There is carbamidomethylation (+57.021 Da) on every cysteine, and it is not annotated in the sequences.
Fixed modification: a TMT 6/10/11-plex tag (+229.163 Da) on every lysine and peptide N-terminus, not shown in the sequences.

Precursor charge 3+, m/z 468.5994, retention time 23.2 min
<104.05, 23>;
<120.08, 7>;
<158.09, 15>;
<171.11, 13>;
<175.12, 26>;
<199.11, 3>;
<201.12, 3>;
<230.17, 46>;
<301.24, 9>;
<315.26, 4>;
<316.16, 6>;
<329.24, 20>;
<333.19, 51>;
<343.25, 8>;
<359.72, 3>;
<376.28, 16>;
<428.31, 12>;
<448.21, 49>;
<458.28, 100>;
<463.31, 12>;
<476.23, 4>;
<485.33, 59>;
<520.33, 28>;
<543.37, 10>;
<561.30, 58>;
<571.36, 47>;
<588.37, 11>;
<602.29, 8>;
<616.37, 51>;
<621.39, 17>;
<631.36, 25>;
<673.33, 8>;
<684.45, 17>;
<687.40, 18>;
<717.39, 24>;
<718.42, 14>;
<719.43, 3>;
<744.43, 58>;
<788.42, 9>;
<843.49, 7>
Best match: VVGMAGVLDSAR [99%]
Monoisotopic mass: 1402.7805 Da | Intensity explained: 61% | Cleavages seen: 10 of 11 | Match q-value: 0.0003 | Protein match: Malate dehydrogenase (mdh, A0A222ETL9) | Measured neutral mass: 1402.776 Da | Stretches of unproven order: S10-A11
Fragment assignments: 104.05 immonium M, 158.09 y1-NH3, 175.12 y1, 230.17 whole tag, 301.24 a1, 316.16 y3-NH3, 329.24 b1, 333.19 y3, 428.31 b2, 448.21 y4, 485.33 b3, 561.30 y5, 588.37 a4, 616.37 b4, 687.40 b5, 717.39 y7, 744.43 b6, 788.42 y8, 843.49 b7

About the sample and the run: The material is from Qipengyuania flava. Sample details: strain: 21-3; genome: CP032228; material: cells; genotype: wild type; medium: 2216E marine broth in artificial seawater. enzyme=trypsin. Note that the data were acquired on Q Exactive Plus with HCD fragmentation.